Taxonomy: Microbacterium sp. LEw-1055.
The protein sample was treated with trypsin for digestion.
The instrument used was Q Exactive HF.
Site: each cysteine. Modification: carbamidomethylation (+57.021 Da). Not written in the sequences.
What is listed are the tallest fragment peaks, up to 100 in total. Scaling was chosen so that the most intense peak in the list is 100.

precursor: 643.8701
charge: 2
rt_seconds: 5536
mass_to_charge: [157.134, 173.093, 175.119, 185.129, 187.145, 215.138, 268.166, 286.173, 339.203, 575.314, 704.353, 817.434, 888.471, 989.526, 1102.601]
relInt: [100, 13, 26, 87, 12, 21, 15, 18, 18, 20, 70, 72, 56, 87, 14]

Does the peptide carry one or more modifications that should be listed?
Negative.

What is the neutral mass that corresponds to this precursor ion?
It comes to 1285.726 Da, via (m/z − 1.00728) × 2.

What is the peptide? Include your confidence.
1) ALITALEEVTAR, 99%

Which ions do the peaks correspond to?
157.13 a2+; 173.09 int(TA); 175.12 y1+; 185.13 b2+; 187.15 int(IT-CO); 215.14 int(IT); 268.17 int(ITA-H2O); 286.17 int(ITA); 575.31 y5+; 704.35 y6+; 817.43 y7+; 888.47 y8+; 989.53 y9+; 1102.60 y10+

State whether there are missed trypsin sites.
There are none.

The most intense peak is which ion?
The peak at m/z 157.134 is a2+: the first 2 residues (AL), charge 1+, minus CO.